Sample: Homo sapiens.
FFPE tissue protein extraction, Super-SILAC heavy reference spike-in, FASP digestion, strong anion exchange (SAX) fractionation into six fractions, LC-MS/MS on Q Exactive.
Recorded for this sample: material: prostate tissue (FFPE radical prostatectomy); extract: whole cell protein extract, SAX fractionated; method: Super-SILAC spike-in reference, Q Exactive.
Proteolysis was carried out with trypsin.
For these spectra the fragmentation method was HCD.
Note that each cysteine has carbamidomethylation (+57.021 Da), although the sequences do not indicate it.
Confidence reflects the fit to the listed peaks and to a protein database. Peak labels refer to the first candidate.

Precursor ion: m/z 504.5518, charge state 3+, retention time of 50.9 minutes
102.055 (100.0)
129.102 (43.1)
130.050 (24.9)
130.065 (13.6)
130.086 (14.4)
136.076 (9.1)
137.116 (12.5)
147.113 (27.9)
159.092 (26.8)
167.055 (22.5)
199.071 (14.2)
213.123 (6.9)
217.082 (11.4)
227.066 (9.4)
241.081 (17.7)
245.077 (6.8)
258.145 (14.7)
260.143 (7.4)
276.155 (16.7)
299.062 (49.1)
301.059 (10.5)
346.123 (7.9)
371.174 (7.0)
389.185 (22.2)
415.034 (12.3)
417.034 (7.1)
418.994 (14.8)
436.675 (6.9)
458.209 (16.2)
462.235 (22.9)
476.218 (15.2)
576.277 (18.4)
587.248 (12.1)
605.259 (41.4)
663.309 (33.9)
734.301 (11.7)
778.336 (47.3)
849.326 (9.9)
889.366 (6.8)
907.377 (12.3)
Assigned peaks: 102.055 immonium E; 778.336 y6; 129.102 y1-H2O; 605.259 b5; 663.309 y5; 147.113 y1; 159.092 immonium W; 462.235 y3; 389.185 b3; 576.277 y4; 276.155 y2; 458.209 b4-H2O; 476.218 b4; 258.145 y2-H2O; 130.086 y1-NH3; 199.071 internal ES-H2O; 907.377 y7; 587.248 b5-H2O; 734.301 b6; 217.082 internal ES; 849.326 b7; 227.066 internal ED-H2O; 346.123 internal ESE; 260.143 b2; 371.174 b3-H2O; 245.077 internal ED; 889.366 y7-H2O
Peptide call: KMESEEDSNWEK
ID confidence: secure
Modified residues: none
Precursor error: +5.9 ppm
Bonds covered: 10 of 11
From protein: Golgi phosphoprotein 3-like (GOLPH3L, Q9H4A5)
Species: Homo sapiens
Residues the ladder does not order: K1-M2